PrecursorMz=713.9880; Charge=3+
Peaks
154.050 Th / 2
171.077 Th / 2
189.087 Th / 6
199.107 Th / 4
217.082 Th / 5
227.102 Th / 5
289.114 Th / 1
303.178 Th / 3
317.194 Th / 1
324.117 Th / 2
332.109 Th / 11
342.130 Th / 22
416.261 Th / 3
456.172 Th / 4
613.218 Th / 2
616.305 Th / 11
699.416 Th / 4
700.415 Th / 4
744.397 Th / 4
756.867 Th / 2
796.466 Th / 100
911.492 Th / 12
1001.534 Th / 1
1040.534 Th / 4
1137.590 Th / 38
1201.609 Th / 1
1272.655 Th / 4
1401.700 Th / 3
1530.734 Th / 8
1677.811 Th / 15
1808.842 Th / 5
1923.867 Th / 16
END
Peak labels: 189.087 a2; 217.082 b2; 303.178 y2; 332.109 b3; 616.305 y5; 744.397 y6; 756.867 y13-H2O^2; 1001.534 y8; 1201.609 y10; 1272.655 y11; 1401.700 y12; 1530.734 y13; 1677.811 y14; 1808.842 y15; 1923.867 y16
Candidate: SEDMFEEAAEEKKPSEQR (confidence 0.99)
PTMs: none
Molecular formula: C88H138N24O36S
Calculated mass: 2138.9426 Da
Error: -0.2 ppm
Matched intensity: 31%
Backbone bonds with an ion: 11 of 17
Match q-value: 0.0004
Protein match: Large ribosomal subunit protein eL6 (NEMVEDRAFT_v1g236919, A7S4S4)
Location: 185-202
Taxon: Nematostella vectensis

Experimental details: Taxon: Nematostella vectensis. Proteins were subjected to digestion with trypsin. Instrument for these spectra: Q Exactive. The peak lists were processed by MaxQuant, which moves fragments of known charge to their 1+ m/z.